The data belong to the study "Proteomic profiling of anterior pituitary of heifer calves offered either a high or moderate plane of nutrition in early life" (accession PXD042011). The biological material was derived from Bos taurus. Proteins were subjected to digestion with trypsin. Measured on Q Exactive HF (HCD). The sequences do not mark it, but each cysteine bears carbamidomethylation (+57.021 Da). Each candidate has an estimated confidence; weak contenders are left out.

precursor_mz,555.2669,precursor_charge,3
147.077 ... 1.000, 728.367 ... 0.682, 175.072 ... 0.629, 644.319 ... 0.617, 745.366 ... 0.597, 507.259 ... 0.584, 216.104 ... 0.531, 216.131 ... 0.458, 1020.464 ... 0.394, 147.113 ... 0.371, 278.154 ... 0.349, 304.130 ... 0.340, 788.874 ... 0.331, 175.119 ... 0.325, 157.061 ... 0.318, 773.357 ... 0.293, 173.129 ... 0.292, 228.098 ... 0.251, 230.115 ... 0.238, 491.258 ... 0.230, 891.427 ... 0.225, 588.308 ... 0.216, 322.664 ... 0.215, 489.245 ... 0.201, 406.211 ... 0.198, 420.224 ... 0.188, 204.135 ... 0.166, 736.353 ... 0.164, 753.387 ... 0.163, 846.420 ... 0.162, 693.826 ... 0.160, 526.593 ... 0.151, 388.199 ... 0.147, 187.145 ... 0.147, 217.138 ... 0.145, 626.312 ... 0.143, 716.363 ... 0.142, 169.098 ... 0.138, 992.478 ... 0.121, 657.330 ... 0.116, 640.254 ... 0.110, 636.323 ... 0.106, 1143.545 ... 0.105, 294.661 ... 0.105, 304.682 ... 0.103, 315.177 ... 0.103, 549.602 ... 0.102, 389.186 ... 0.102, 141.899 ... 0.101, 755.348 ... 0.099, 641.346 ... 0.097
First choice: SSASRPAAYEHTQMK
Est. probability: 99%
Molecular formula: C69H110N22O24S
Error: +0.3 ppm
Bond coverage: 11 of 14
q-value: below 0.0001
From protein: B-cell receptor-associated protein 29 (BCAP29, Q32KL9)
Residues: 82-96
Precursor neutral mass: 1662.779 Da
Order taken from the database: A3-R5, P6-A7
Annotation: 147.113 [y1 +K], 278.154 [y2 +M], 406.211 [y3 +Q], 507.259 [y4 +T], 644.319 [y5 +H], 322.664 [y5++], 773.357 [y6 +E], 745.366 [y13++], 788.874 [y14++ +S], 175.072 [b2 +SS], 489.245 [b5 +ASR], 657.330 [b7 +PA], 728.367 [b8 +A], 891.427 [b9 +Y], 1020.464 [b10 +E], 693.826 [b13++ +HTQ], 388.199 [y3-H2O], 389.186 [y3-NH3], 626.312 [y5-H2O], 755.348 [y6-H2O], 736.353 [y13-H2O++], 157.061 [b2-H2O], 228.098 [b3-H2O], 147.077 [a2], 992.478 [a10], 169.098 [int PA], 230.115 [int TQ], 315.177 [int ASR]